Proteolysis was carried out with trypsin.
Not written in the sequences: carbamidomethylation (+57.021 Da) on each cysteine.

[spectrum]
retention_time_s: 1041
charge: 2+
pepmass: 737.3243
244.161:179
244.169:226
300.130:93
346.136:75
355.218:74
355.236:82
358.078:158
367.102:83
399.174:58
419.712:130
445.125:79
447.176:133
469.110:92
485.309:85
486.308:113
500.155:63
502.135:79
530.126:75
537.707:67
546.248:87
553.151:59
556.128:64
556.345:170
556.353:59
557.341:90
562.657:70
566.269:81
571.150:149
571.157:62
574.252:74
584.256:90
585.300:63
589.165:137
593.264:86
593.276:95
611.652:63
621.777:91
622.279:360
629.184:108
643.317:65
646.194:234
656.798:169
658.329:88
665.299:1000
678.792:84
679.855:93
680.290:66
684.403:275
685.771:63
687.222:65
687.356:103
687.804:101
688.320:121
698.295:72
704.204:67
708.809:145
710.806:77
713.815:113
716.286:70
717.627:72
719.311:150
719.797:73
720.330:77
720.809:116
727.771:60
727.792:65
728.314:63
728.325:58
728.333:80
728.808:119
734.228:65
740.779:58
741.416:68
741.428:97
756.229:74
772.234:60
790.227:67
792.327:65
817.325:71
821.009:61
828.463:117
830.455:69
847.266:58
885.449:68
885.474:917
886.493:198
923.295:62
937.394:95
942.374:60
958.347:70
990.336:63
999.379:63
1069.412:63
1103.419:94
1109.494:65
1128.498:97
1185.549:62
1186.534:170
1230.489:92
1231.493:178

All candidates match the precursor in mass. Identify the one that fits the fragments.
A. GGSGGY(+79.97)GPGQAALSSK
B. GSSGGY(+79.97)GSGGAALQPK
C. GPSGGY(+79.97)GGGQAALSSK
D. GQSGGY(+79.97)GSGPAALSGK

Choose B, GSSGGY(+79.97)GSGGAALQPK. The number of matched b and y ions is 2 for A, 19 for B, 1 for C and 2 for D.

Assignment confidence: 99%
Explained peaks: 244.169 -> y2; 346.136 -> b5; 358.078 -> int(GGY(+79.97)); 485.309 -> y4; 556.345 -> y5; 571.157 -> b6-H2O; 584.256 -> y12-H2O^2; 589.165 -> b6; 593.264 -> y12^2; 621.777 -> y13^2; 646.194 -> b7; 665.299 -> y14^2; 684.403 -> y7; 708.809 -> y15^2; 728.314 -> parent-H2O^2; 728.808 -> parent-NH3^2; 741.428 -> y8; 772.234 -> b9-H2O; 790.227 -> b9; 828.463 -> y9; 847.266 -> b10; 885.474 -> y10; 1128.498 -> y11; 1185.549 -> y12; 1230.489 -> b14